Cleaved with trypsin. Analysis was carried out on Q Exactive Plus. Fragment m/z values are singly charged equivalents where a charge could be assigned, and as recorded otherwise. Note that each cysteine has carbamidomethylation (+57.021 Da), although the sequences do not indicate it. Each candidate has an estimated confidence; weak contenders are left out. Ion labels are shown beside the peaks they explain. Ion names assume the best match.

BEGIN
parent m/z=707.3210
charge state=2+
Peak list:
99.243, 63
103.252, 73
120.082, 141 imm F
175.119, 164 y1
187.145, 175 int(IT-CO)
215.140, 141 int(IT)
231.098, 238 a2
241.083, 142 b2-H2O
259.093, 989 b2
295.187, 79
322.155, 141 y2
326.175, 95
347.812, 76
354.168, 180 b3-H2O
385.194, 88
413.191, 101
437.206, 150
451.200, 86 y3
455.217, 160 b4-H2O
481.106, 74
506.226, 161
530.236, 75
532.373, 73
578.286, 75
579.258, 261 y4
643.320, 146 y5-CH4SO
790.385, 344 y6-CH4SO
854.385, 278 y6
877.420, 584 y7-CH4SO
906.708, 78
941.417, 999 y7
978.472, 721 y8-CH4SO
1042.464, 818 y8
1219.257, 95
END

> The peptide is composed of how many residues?
Its length is 11 residues.

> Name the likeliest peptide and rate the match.
* EEITSFQQEM(ox)R (confidence 0.99)

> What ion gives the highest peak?
The peak at m/z 941.417 belongs to y7, i.e. the last 7 residues (SFQQEMR), charge 1+.

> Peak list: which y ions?
y1, y2, y3, y4, y6, y7 and y8.

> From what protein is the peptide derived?
Dienelactone hydrolase (SAMN05444388_102189, A0A1M5IP00), residues 192 to 202.

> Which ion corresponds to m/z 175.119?
Ion y1 is the peak at m/z 175.119: the last residue (R), charge 1+.